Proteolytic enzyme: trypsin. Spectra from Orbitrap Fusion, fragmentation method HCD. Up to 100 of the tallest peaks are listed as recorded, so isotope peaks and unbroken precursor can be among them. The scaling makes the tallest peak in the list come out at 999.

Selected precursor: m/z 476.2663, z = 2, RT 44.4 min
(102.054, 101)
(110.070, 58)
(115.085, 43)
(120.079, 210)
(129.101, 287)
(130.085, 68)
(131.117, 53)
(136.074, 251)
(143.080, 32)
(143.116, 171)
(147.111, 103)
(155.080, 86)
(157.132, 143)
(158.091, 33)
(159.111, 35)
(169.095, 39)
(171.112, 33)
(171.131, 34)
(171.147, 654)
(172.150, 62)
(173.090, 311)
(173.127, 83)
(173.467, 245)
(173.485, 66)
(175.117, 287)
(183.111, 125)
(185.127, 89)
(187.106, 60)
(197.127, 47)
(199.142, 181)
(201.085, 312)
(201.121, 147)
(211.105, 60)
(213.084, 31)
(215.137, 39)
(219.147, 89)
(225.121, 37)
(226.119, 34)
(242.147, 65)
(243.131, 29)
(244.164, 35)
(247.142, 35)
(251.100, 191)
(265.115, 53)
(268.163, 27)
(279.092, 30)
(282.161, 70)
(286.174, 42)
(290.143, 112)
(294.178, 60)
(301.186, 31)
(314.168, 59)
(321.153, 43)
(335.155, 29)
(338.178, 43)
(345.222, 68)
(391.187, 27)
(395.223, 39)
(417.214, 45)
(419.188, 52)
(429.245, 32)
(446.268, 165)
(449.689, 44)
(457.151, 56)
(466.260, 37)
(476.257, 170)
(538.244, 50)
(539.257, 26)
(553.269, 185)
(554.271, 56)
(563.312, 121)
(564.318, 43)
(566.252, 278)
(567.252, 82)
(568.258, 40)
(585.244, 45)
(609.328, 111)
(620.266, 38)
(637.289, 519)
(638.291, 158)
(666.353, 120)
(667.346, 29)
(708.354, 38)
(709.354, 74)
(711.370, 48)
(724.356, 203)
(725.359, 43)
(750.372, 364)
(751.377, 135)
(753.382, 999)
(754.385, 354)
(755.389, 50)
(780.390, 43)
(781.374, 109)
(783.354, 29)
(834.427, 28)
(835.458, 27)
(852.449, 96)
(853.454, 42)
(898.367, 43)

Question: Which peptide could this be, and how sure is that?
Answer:
1) VVSLTNYR - 0.99

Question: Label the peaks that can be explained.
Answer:
136.074,imm(Y)
158.091,y1-NH3
171.147,a2
172.150,a2 M+1
175.117,y1
199.142,b2
268.163,b3-H2O
286.174,b3
321.153,y2-NH3
338.178,y2
553.269,y4
554.271,y4 M+1
666.353,y5
753.382,y6
754.385,y6 M+1
755.389,y6 M+2
852.449,y7
853.454,y7 M+1
Looks chimeric with: AEIAFEDR (2+, m/z 475.73): b2 201.085, y2 290.143, b3 314.168, y3 419.188, y4 566.252, y5 637.289, y6 750.372